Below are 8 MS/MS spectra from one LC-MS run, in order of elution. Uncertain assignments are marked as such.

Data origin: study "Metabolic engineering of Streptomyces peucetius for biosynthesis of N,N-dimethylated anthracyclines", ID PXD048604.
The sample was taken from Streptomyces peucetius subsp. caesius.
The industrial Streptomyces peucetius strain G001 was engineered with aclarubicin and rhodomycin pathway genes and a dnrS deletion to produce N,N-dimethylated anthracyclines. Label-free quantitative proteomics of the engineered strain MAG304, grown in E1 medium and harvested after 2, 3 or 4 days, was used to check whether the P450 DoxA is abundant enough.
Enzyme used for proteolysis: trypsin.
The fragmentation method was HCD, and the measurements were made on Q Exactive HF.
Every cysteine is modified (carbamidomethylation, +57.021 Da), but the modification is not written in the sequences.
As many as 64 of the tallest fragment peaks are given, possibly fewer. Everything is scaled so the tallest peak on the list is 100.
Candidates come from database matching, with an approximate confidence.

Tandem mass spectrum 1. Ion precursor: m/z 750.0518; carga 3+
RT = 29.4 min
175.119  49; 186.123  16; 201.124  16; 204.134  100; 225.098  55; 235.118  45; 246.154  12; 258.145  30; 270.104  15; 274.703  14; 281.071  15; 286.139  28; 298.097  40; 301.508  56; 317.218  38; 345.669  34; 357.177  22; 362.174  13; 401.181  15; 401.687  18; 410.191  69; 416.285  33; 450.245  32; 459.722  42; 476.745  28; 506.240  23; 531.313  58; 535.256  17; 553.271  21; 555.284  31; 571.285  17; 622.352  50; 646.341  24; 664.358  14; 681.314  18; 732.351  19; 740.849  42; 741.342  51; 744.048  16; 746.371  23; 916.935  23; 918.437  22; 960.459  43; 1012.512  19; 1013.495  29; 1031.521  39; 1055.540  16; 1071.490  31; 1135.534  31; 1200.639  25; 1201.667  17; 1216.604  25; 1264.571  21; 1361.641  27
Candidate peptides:
1) HSGASLHEVIKQGQEN[Deamidated]DVIGK selected as M+1 (prob. 90%)
Modified residues: deamidation on N16
What each peak is: {"y2-H2O": 186.123, "int SL": 201.124, "y2": 204.134, "b2": 225.098, "y3": 317.218, "b7++": 345.669, "b8-H2O++": 401.181, "b8-H2O++ isotope": 401.687, "b8++": 410.191, "y4": 416.285, "b9++": 459.722, "y5": 531.313, "b6-H2O": 535.256, "b6": 553.271, "y6": 646.341, "precursor-NH3+++": 744.048, "b9": 918.437, "y9": 960.459, "b19-H2O++": 1013.495, "b10": 1031.521, "y20++": 1055.540, "y10-NH3": 1071.490, "y11": 1216.604}

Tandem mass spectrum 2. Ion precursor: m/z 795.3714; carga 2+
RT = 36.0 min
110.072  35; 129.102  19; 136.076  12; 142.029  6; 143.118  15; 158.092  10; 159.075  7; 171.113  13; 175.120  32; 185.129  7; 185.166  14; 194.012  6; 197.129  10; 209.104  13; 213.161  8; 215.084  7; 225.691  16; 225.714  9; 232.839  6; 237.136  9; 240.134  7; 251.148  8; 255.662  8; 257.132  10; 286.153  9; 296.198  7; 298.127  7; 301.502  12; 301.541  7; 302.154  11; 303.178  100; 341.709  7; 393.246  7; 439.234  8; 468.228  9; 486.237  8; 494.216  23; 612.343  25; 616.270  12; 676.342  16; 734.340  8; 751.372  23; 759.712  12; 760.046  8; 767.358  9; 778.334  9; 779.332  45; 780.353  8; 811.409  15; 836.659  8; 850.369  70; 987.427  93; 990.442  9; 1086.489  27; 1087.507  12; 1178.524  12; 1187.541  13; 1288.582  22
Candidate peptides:
1) GLMTTVHAYTN[Ammonia-loss]DQR (prob. 70%)
What each peak is: {"imm H": 110.072, "imm Y": 136.076, "a2": 143.118, "y1-NH3": 158.092, "b2": 171.113, "y1": 175.120, "int HA": 209.104, "int VH": 237.136, "y2-NH3": 286.153, "b3": 302.154, "y2": 303.178, "b5-H2O": 486.237, "y8++": 494.216, "y5": 616.270, "y6": 779.332, "b8": 811.409, "y7": 850.369, "y8": 987.427, "y9": 1086.489, "y10": 1187.541, "y11": 1288.582}

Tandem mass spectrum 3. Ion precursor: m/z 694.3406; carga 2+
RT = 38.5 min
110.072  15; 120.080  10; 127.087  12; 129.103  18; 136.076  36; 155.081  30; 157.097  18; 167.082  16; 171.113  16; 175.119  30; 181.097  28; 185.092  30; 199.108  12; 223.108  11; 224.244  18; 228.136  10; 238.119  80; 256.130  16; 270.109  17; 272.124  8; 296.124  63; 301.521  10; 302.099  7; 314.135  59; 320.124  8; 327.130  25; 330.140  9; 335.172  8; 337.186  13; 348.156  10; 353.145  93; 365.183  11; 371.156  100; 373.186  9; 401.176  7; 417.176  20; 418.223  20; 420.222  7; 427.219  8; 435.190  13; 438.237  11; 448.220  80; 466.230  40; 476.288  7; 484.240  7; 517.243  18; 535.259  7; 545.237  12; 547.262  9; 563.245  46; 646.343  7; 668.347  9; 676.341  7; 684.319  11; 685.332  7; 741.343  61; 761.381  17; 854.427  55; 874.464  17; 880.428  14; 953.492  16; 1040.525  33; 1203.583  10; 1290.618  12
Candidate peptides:
1) PSYSVLGHEGWR (prob. 99%)
Modified residues: none
What each peak is: {"imm H": 110.072, "imm Y": 136.076, "a2": 157.097, "b2-H2O": 167.082, "y1": 175.119, "b2": 185.092, "b3-H2O": 330.140, "b3": 348.156, "b4-H2O": 417.176, "y3": 418.223, "b4": 435.190, "y4": 547.262, "y5": 684.319, "precursor-H2O++": 685.332, "y6": 741.343, "y7": 854.427, "y8": 953.492, "y9": 1040.525, "y10": 1203.583, "y11": 1290.618}

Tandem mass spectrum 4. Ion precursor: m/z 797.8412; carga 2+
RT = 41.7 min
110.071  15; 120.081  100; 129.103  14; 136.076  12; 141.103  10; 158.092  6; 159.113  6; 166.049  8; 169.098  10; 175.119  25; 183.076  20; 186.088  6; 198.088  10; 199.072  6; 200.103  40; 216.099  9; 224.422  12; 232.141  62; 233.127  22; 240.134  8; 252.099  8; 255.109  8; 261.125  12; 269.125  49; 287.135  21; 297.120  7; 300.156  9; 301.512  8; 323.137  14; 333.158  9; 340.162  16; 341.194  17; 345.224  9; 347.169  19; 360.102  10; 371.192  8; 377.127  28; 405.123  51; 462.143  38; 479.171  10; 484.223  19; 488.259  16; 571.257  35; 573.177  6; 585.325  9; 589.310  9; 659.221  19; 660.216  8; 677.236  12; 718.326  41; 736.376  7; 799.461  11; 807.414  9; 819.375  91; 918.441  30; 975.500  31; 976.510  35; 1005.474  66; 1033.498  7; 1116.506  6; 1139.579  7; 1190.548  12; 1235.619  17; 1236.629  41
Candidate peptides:
1) CN[Ammonia-loss]FGQSVTFSHDGR (prob. 75%)
What each peak is: {"imm H": 110.071, "imm F": 120.081, "y1-NH3": 158.092, "y1": 175.119, "int GQ": 186.088, "int QS-H2O": 198.088, "int QS": 216.099, "y2": 232.141, "int FGQ": 333.158, "y3": 347.169, "a3": 377.127, "b3": 405.123, "b4": 462.143, "y4": 484.223, "y5": 571.257, "b5-NH3": 573.177, "b6-H2O": 659.221, "b6-NH3": 660.216, "b6": 677.236, "y6": 718.326, "y7": 819.375, "y8": 918.441, "y9": 1005.474, "y10-NH3": 1116.506, "y11": 1190.548}

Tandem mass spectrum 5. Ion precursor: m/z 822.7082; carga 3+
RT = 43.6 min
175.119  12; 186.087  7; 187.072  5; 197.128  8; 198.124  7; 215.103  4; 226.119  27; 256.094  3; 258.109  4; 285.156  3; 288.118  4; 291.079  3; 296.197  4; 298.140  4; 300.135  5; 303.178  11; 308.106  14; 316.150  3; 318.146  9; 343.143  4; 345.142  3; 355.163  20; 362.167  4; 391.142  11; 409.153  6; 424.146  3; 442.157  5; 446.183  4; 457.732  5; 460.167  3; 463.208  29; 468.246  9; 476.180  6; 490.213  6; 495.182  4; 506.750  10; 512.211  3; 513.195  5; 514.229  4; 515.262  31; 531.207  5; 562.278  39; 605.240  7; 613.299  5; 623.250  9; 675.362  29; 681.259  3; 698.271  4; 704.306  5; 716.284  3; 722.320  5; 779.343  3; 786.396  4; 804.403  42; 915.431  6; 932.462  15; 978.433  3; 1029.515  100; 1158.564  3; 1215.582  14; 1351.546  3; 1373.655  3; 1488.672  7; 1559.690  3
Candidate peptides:
1) FCTVDVGQAN[Deamidated]GTGEPQEIVCGAR (prob. 90%)
Modified residues: deamidation on N10
What each peak is: {"y1": 175.119, "int GQ": 186.087, "int AN[Deamidated]": 187.072, "int PQ-CO": 198.124, "int VD": 215.103, "int PQ": 226.119, "int QE": 258.109, "int VGQ": 285.156, "int TGE": 288.118, "int TVD-H2O": 298.140, "y3": 303.178, "b2": 308.106, "int TVD": 316.150, "int AN[Deamidated]GT": 345.142, "int EPQ": 355.163, "b3-H2O": 391.142, "b3": 409.153, "y4-NH3": 446.183, "y8-H2O++": 457.732, "y4": 463.208, "int PQEI": 468.246, "int CTVD": 476.180, "b4-H2O": 490.213, "y9-NH3++": 506.750, "y9++": 515.262, "y5": 562.278, "b5-H2O": 605.240, "b5": 623.250, "y6": 675.362, "b6-H2O": 704.306, "b6": 722.320, "b7": 779.343, "y7-H2O": 786.396, "y7": 804.403, "y8-NH3": 915.431, "y8": 932.462, "b9": 978.433, "y9": 1029.515, "y10": 1158.564, "y11": 1215.582, "y13": 1373.655, "y14": 1488.672}

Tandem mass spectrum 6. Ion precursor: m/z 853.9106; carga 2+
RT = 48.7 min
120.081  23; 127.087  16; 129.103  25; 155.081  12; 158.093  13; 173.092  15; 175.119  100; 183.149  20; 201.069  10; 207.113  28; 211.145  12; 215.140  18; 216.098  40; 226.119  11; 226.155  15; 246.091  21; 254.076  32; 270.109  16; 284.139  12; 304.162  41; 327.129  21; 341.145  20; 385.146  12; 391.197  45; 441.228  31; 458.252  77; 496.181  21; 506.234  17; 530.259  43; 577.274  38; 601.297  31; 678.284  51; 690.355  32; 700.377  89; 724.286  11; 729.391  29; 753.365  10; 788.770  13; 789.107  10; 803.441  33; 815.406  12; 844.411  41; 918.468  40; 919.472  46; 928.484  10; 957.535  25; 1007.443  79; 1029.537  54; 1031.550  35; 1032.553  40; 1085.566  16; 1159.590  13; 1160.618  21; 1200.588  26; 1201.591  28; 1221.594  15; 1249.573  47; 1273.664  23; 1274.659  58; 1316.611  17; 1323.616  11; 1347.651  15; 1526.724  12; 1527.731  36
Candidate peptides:
1) SFRDGDTIDVE[Methyl]PWR (prob. 90%)
Modified residues: methylation on E11
What each peak is: {"imm F": 120.081, "y1-NH3": 158.093, "y1": 175.119, "a2": 207.113, "y3-NH3": 441.228, "y3": 458.252, "b4": 506.234, "y10++": 601.297, "b6": 678.284, "y5": 700.377, "y6": 815.406, "y7": 928.484, "b9": 1007.443, "y8": 1029.537, "y10": 1201.591, "b11": 1249.573, "y11": 1316.611}

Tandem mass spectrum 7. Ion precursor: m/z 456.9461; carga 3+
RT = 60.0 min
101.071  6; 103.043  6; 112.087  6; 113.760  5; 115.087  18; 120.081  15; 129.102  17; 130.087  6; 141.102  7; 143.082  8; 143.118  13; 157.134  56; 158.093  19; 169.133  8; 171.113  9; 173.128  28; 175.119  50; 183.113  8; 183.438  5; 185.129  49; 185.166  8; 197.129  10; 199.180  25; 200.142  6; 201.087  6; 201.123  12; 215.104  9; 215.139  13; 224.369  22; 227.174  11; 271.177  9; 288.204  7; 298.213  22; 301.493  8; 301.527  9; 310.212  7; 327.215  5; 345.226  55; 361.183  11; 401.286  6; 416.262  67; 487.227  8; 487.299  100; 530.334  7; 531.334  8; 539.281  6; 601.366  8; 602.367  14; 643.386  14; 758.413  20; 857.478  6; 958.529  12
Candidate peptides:
1) ALLLTVN[Deamidated]GVAAGLR (prob. 99%)
Modified residues: deamidation on N7
What each peak is: {"imm R-NH3": 112.087, "int AA-CO": 115.087, "int AA": 143.082, "int VA-CO": 143.118, "a2": 157.134, "y1-NH3": 158.093, "int VA": 171.113, "int TV-CO": 173.128, "y1": 175.119, "int TV-H2O": 183.113, "b2": 185.129, "int LT-H2O": 197.129, "int LL-CO": 199.180, "int TV": 201.123, "int VN[Deamidated]": 215.104, "int LT": 215.139, "int LL": 227.174, "y2-NH3": 271.177, "y2": 288.204, "b3": 298.213, "y3-H2O": 327.215, "y3": 345.226, "y4": 416.262, "y5": 487.299, "y7": 643.386, "y8": 758.413, "y9": 857.478, "y10": 958.529}

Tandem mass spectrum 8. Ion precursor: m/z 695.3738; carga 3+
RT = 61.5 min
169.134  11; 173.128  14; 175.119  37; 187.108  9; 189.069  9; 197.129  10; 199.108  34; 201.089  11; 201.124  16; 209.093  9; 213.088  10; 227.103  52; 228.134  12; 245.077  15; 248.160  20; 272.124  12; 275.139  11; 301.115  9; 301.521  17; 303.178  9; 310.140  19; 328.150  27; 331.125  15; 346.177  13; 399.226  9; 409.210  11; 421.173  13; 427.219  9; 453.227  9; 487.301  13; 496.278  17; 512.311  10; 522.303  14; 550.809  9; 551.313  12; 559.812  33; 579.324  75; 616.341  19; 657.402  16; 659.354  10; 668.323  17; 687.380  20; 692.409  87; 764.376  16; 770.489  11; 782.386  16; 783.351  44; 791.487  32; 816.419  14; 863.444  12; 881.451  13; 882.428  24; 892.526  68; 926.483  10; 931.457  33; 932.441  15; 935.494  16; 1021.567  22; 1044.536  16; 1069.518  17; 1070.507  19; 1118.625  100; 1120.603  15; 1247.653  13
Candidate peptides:
1) IATQLVDQGLIDEAEALQR selected as M+1 (prob. 90%)
Modified residues: none
What each peak is: {"y1": 175.119, "y2": 303.178, "y4": 487.301, "y5": 616.341, "y6": 687.380, "y7": 816.419, "b9": 926.483, "y8": 931.457, "b10-H2O": 1021.567, "y9": 1044.536}